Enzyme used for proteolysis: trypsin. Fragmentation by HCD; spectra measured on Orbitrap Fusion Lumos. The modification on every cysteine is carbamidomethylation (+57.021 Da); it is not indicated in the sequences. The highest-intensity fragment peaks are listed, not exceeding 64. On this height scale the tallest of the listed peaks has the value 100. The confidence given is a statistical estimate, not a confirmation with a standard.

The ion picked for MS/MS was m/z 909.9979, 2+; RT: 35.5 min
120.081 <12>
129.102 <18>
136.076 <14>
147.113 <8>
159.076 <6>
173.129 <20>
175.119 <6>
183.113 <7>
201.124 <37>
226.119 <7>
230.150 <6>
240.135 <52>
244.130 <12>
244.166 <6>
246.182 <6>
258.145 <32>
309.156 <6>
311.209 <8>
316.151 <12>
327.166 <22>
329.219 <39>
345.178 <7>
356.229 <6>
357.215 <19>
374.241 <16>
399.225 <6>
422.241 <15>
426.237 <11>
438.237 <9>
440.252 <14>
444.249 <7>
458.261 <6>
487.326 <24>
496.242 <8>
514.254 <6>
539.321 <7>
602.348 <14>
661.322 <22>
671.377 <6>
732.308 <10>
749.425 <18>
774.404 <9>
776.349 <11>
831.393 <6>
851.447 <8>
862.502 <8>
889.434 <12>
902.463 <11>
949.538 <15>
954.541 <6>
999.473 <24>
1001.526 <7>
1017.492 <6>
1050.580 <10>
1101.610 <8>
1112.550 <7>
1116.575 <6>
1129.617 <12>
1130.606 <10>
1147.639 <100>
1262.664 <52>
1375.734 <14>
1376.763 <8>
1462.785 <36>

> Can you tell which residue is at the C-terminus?
Lysine (K).

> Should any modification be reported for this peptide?
No.

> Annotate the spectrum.
120.081: imm F
129.102: y1-H2O
147.113: y1
159.076: internal TG
173.129: a2
183.113: b2-H2O
201.124: b2
226.119: internal GVS-H2O
230.150: a3
240.135: b3-H2O
244.130: internal GVS
246.182: y2
258.145: b3
316.151: internal SID
329.219: a4
345.178: internal TGVS
356.229: y3-H2O
357.215: b4
374.241: y3
399.225: internal PTSL
426.237: b5-H2O
444.249: b5
487.326: y4
539.321: b6-H2O
602.348: y5
661.322: internal PTSLFD
749.425: y6
862.502: y7
949.538: y8
1050.580: y9
1129.617: y10-H2O
1130.606: y10-NH3
1147.639: y10
1262.664: y11
1462.785: y13

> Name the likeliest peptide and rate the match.
VTGVSIDPTSLFDIQVK
ID confidence: 0.99

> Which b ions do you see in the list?
b2, b3, b4 and b5.

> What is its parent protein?
Alpha-glucan phosphorylase 2, cytosolic (PHS2, Q9SD76), residues 556 to 572 (not unique: other genes encoding it, 2).

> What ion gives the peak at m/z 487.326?
What appears at m/z 487.326 is y4, namely the last 4 residues (IQVK), charge 1+.

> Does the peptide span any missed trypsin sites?
No missed sites.